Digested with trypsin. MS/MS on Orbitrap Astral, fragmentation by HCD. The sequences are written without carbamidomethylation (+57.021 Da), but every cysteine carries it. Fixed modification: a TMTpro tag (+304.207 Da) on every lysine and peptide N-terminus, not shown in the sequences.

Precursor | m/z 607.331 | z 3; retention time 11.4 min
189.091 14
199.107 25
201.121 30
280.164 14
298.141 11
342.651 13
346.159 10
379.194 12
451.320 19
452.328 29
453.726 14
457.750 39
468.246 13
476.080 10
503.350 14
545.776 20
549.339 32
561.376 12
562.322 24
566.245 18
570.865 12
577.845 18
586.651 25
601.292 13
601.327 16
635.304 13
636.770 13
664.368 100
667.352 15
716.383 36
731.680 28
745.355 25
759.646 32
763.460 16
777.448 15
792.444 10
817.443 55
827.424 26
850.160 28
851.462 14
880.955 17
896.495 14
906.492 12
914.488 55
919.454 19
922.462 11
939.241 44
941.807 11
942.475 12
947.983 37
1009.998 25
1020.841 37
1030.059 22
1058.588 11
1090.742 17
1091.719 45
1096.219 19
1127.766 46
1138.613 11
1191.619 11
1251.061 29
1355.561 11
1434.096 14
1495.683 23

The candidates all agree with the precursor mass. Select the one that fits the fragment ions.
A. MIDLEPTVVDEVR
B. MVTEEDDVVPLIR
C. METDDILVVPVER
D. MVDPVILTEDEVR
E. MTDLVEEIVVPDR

A, i.e. MIDLEPTVVDEVR.

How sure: very high, 99%
Labelled peaks: y8++ 457.750 | b2+ 549.339 | parent-H2O+++ 601.327 | b3+ 664.368 | y6+ 716.383 | b4+ 777.448 | y7+ 817.443 | y8-H2O+ 896.495 | b5+ 906.492 | y8+ 914.488 | y10-H2O+ 1138.613